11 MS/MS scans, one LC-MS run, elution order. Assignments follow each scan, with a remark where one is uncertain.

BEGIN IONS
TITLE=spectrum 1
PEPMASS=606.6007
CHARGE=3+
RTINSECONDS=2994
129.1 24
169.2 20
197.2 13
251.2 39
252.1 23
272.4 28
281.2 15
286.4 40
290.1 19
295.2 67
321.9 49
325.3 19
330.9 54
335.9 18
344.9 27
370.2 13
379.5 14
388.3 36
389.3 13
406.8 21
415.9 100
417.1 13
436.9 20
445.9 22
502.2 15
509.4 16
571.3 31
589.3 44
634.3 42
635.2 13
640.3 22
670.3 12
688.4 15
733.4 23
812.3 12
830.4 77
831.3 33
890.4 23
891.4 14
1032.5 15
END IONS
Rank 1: LHHNSVSDPVKS[Phospho]EDSS
Confidence: about even, 60%
Not ruled out: LHHNSVSDPVKSEDSS[Phospho] (less likely, 20%); LHHNSVSDPVKSEDS[Phospho]S (less likely, 15%)
Localization is not certain.
Matched peaks for the leading candidate: y7 at 831.3; b2 at 251.2; b3 at 388.3; b4 at 502.2; b5 at 589.3; b5^2 at 295.2; b6 at 688.4; b6^2 at 344.9; b8 at 890.4; b8^2 at 445.9; y3-18 at 290.1; y6-98 at 634.3; y7-98 at 733.4; y8-98 at 830.4; y10-98 at 1032.5; b3-18 at 370.2; b5-18 at 571.3; b6-18 at 670.3; b8-18^2 at 436.9; b3 13C at 389.3; y6-98 13C at 635.2; b8 13C at 891.4

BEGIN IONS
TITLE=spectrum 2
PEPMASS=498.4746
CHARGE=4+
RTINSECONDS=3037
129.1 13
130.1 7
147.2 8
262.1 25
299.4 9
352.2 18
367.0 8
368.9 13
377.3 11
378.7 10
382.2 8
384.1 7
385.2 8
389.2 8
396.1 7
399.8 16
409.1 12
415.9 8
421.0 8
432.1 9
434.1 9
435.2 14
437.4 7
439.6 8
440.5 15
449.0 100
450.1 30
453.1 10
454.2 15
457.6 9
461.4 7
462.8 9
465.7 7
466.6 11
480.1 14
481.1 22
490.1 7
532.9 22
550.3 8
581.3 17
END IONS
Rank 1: S[Phospho]KTSAQM[Oxidation]PPPHENIDDK
Confidence: less likely, 35%
Not ruled out: SKTS[Phospho]AQM[Oxidation]PPPHENIDDK (less likely, 35%); SKT[Phospho]SAQM[Oxidation]PPPHENIDDK (less likely, 30%)
Localization is not certain.
Matched peaks for the leading candidate: y1 at 147.2; y2 at 262.1; y3 at 377.3; y4 at 490.1; y9^2 at 532.9; y1-18 at 129.1; b7-98^2 at 367.0

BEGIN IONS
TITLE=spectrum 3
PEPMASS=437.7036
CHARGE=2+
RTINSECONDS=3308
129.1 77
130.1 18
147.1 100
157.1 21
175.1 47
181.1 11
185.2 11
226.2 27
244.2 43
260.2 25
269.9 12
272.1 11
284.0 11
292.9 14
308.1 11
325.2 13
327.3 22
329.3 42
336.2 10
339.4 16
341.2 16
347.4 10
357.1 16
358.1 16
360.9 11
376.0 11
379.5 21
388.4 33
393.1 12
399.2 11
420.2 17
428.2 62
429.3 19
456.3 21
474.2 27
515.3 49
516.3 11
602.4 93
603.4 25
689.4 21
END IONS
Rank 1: SSSS[Phospho]VSLK
Confidence: more likely than not, 75%
Not ruled out: SSS[Phospho]SVSLK (less likely, 15%)
Localization is not certain.
Matched peaks for the leading candidate: y2 at 260.2; y3 at 347.4; b2 at 175.1; y1-18 at 129.1; y5-98 at 515.3; y6-98 at 602.4; y7-98 at 689.4; b2-18 at 157.1; b3-18 at 244.2; y1 or a2 at 147.1; p-98^2 at 388.4; y5-98 13C at 516.3; y6-98 13C at 603.4

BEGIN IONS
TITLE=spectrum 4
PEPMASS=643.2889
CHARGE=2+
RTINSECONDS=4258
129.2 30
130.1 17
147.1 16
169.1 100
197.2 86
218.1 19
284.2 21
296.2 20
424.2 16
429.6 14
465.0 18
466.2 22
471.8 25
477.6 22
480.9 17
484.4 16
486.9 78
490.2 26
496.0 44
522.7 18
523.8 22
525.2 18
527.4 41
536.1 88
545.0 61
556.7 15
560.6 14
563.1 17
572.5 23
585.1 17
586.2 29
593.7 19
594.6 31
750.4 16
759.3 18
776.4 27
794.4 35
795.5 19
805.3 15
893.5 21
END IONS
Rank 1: VPVSS[Phospho]ITS[Phospho]HAK
Confidence: about even, 55%
Not ruled out: VPVS[Phospho]SITS[Phospho]HAK (less likely, 25%); VPVSS[Phospho]IT[Phospho]SHAK (less likely, 5%)
Localization is not certain.
Matched peaks for the leading candidate: y1 at 147.1; y2 at 218.1; y8^2 at 496.0; y10^2 at 593.7; b2 at 197.2; b3 at 296.2; y1-18 at 129.2; y4-98 at 424.2; y5-98 at 525.2; y7-98 at 805.3; a2 at 169.1; y10-98^2 or y9^2 at 545.0; p-98^2 at 594.6

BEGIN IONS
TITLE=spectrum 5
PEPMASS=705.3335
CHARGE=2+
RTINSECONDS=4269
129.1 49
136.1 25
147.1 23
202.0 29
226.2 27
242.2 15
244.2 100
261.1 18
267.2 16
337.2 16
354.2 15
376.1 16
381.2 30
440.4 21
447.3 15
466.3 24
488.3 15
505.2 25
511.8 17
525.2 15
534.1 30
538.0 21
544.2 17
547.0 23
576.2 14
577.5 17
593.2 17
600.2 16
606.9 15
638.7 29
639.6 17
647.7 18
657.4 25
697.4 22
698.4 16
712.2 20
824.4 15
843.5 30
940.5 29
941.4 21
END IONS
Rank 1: SNTS[Phospho]PSVLYHPK
Confidence: highly likely, 90%
Not ruled out: SNT[Phospho]SPSVLYHPK (less likely, 5%)
Localization is not certain.
Elemental formula: C59H93N16O22P
Share of listed intensity explained: 47%
Order taken from the database: S1-N2, T3-S4, S6-V7
Matched peaks for the leading candidate: y1 at 147.1; y2 at 244.2; y3 at 381.2; y4 at 544.2; y5 at 657.4; y7 at 843.5; y8 at 940.5; b2 at 202.0; y1-18 at 129.1; y2-18 at 226.2; y9-98^2 at 505.2; Imm-Y at 136.1; y8 13C at 941.4

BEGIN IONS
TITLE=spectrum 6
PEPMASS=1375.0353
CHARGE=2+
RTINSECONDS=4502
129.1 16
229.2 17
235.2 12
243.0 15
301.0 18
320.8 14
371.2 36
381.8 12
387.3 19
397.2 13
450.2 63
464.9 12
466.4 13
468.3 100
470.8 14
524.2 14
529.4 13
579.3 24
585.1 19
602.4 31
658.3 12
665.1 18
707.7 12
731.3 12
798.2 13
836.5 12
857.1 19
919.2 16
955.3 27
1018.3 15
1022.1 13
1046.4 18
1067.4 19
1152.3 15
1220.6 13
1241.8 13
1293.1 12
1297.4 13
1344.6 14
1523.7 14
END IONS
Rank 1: ITSQGDLEADGS[Phospho]S[Phospho]DEETEQEPHSK
Confidence: less likely, 25%
Not ruled out: ITSQGDLEADGSS[Phospho]DEET[Phospho]EQEPHSK (less likely, 10%); ITSQGDLEADGS[Phospho]SDEET[Phospho]EQEPHSK (less likely, 10%)
Localization is not certain.
Matched peaks for the leading candidate: y3 at 371.2; y4 at 468.3; y8 at 955.3; y17^2 at 1018.3; b6 at 602.4; y1-18 at 129.1; y4-18 at 450.2; y5-18 at 579.3; y7-18 at 836.5; y9-17 at 1067.4; b6-17 at 585.1

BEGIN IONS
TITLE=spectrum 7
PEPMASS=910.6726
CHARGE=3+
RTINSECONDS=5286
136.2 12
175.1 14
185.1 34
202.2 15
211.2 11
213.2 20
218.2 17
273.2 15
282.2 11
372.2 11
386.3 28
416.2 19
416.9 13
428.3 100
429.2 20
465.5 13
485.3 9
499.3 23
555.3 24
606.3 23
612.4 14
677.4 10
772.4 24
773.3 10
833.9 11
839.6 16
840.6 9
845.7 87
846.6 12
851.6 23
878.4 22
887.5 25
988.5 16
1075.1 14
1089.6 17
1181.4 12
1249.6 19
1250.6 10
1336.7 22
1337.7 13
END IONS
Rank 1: GRGYGDFDS[Phospho]EDEDYDYGRS[Phospho]PNR
Confidence: highly likely, 90%
Elemental formula: C107H150N32O49P2
Share of listed intensity explained: 24%
Order taken from the database: G1-D6, F7-D15, Y16-R18, P20-N21
Matched peaks: y1 at 175.1; y3 at 386.3; y7^2 at 465.5; b6 at 606.3; b18^2 at 1089.6; y9-98^2 at 555.3; y11-98^2 at 677.4; b4-18 or y7-98^2 at 416.2; b11-98 or y19-98^2 at 1181.4; p-98^3 at 878.4; Imm-Y at 136.2

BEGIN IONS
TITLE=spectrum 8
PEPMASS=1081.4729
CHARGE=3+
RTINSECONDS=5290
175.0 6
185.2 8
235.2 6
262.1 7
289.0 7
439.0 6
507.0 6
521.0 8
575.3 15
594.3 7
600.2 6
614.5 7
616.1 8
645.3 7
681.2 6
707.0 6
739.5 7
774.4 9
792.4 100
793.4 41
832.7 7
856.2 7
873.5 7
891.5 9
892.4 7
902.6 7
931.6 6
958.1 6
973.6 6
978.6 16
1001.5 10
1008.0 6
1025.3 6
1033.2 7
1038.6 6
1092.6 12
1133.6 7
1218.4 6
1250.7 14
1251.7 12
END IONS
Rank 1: TGS[Phospho]PHLPQGTM[Oxidation]DAEQTNMGTNSVPTSSASSR
Confidence: about even, 50%
Not ruled out: T[Phospho]GSPHLPQGTM[Oxidation]DAEQTNMGTNSVPTSSASSR (less likely, 15%); TGSPHLPQGTM[Oxidation]DAEQT[Phospho]NMGTNSVPTSSASSR (less likely, 15%); TGSPHLPQGTMDAEQT[Phospho]NM[Oxidation]GTNSVPTSSASSR (less likely, 10%)
Localization is not certain.
Matched peaks for the leading candidate: y2 at 262.1; y6 at 594.3; y8 at 792.4; y9 at 891.5; y10 at 978.6; y11 at 1092.6; y13 at 1250.7; b17^2 at 931.6; y8-18 at 774.4; y9-18 at 873.5; y15-18^2 at 739.5; b6-98 at 575.3; a6 at 645.3; y8 13C at 793.4; y13 13C at 1251.7

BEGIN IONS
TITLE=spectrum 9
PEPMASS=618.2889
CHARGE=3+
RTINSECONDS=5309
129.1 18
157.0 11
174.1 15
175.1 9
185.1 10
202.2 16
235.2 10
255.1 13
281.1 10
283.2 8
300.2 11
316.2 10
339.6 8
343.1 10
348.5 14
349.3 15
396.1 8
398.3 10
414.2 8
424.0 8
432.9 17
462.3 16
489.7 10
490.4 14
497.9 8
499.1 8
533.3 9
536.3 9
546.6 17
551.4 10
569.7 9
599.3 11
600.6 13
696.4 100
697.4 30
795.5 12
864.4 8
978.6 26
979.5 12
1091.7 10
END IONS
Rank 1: NSNNSFLNS[Phospho]VPHSVTR
Confidence: almost certain, 98%
Elemental formula: C74H118N25O29P
Share of listed intensity explained: 60%
Order taken from the database: N1-S2, N4-S9, S13-R16
Matched peaks: y4 at 462.3; y5 at 599.3; y5^2 at 300.2; y6 at 696.4; y7 at 795.5; y7^2 at 398.3; y14^3 at 551.4; b2 at 202.2; b3 at 316.2; y8-98 at 864.4; y8-98^2 at 432.9; y9-98 at 978.6; y10-98 at 1091.7; y10-98^2 at 546.6; b2-17 at 185.1; a2 at 174.1; y6 13C at 697.4; y9-98 13C at 979.5

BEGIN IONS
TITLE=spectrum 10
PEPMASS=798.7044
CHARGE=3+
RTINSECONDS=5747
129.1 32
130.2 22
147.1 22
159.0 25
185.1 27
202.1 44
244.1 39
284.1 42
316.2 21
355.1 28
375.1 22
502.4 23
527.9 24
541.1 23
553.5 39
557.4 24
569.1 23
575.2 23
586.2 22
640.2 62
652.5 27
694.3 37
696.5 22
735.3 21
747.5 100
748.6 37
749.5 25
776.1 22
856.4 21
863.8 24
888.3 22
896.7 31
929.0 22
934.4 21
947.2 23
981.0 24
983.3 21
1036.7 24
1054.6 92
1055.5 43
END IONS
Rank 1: SNNWTPGEASDT[Phospho]PPLPPHATPK
Confidence: more likely than not, 70%
Not ruled out: SNNWT[Phospho]PGEASDTPPLPPHATPK (less likely, 10%); SNNWTPGEAS[Phospho]DTPPLPPHATPK (less likely, 5%)
Localization is not certain.
Matched peaks for the leading candidate: y1 at 147.1; y2 at 244.1; y5 at 553.5; y7 at 747.5; y10 at 1054.6; y10^2 at 527.9; y17^2 at 896.7; y18^2 at 947.2; b2 at 202.1; b3 at 316.2; y1-18 at 129.1; y10-18 at 1036.7; b2-17 at 185.1; b5-17 at 586.2; b18-18^2 at 981.0; Imm-W at 159.0; y7 13C at 748.6; y10 13C at 1055.5

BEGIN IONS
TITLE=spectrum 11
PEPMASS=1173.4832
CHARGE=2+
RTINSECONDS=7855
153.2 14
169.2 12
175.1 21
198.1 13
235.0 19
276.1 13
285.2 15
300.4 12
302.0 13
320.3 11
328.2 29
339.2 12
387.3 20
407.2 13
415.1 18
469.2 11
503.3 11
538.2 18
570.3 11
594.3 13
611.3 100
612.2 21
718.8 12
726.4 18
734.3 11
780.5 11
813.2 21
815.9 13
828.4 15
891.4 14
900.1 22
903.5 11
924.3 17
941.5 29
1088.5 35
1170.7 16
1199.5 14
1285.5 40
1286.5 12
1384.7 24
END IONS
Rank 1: GSAFS[Phospho]PDDSVSQFQSDGFMTR
Confidence: less likely, 35%
Not ruled out: GSAFSPDDSVS[Phospho]QFQSDGFMTR (less likely, 30%); GSAFSPDDS[Phospho]VSQFQSDGFMTR (less likely, 20%)
Localization is not certain.
Matched peaks for the leading candidate: y1 at 175.1; y2 at 276.1; y3 at 407.2; y5 at 611.3; y6 at 726.4; y8 at 941.5; y9 at 1088.5; y5-17 at 594.3; y8-17 at 924.3; y10-17 at 1199.5; y11-18 at 1285.5; y12-18 at 1384.7; y16-18^2 at 900.1; b3-18 at 198.1; y5 13C at 612.2

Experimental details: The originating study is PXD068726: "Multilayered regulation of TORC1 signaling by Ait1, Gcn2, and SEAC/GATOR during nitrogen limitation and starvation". Organism: Saccharomyces cerevisiae. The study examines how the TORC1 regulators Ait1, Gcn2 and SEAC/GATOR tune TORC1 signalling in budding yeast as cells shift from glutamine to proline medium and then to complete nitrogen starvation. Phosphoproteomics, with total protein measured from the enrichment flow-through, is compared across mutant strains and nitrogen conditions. The proteins were cleaved with trypsin. The data come from Orbitrap Fusion Lumos. Fragment m/z values are accurate only to about 0.5.